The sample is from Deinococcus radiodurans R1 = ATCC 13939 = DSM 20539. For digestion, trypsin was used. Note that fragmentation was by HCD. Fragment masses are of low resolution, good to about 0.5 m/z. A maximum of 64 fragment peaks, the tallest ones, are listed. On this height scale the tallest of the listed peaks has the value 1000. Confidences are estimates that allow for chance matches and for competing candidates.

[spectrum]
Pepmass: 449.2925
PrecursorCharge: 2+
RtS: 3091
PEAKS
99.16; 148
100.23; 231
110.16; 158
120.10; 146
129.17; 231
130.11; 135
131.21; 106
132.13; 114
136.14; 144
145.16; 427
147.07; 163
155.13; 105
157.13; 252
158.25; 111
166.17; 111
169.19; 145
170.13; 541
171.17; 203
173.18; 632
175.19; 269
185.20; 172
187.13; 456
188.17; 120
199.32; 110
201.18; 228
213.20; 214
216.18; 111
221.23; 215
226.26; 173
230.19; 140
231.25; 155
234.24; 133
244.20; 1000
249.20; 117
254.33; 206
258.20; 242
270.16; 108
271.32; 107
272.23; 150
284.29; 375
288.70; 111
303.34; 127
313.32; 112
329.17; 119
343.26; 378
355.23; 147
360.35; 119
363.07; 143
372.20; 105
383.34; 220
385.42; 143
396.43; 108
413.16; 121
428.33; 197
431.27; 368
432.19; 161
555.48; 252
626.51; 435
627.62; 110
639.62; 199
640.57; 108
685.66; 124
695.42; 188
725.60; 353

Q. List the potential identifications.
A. ATVALVVPK (prob. 99%)

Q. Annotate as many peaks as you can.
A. 244.20 (y2 or a3), 173.18 (b2), 626.51 (y6), 145.16 (a2), 343.26 (b4 or y3), 725.60 (y7), 555.48 (y5), 129.17 (y1-H2O), 226.26 (y2-H2O), 147.07 (y1), 272.23 (b3), 627.62 (y6 M+1), 155.13 (b2-H2O)